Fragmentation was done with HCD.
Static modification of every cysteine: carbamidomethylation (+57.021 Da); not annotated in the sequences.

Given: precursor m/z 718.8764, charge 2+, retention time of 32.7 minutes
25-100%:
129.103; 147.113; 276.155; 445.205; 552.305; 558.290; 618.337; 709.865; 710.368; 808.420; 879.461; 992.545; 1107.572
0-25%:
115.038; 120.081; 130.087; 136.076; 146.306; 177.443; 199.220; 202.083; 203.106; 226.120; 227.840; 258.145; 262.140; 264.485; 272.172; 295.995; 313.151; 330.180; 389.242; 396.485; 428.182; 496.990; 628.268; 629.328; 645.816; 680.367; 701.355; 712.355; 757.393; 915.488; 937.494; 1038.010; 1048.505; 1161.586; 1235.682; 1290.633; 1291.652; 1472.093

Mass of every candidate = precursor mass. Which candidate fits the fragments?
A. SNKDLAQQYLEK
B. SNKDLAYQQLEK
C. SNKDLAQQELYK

Chosen: A (SNKDLAQQYLEK). How many b and y ions match? 21 for A, 18 for B and 17 for C.

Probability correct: 0.99
Fragment annotation: 129.103 (y1-H2O), 130.087 (y1-NH3), 136.076 (Y immonium), 147.113 (y1), 202.083 (b2), 258.145 (y2-H2O), 276.155 (y2), 313.151 (b3-NH3), 330.180 (b3), 389.242 (y3), 428.182 (b4-NH3), 445.205 (b4), 552.305 (y4), 558.290 (b5), 618.337 (y10 2+), 629.328 (b6), 645.816 (b11 2+), 680.367 (y5), 709.865 (parent-H2O 2+), 710.368 (parent-NH3 2+), 757.393 (b7), 808.420 (y6), 879.461 (y7), 992.545 (y8), 1048.505 (b9), 1107.572 (y9), 1161.586 (b10), 1235.682 (y10), 1290.633 (b11)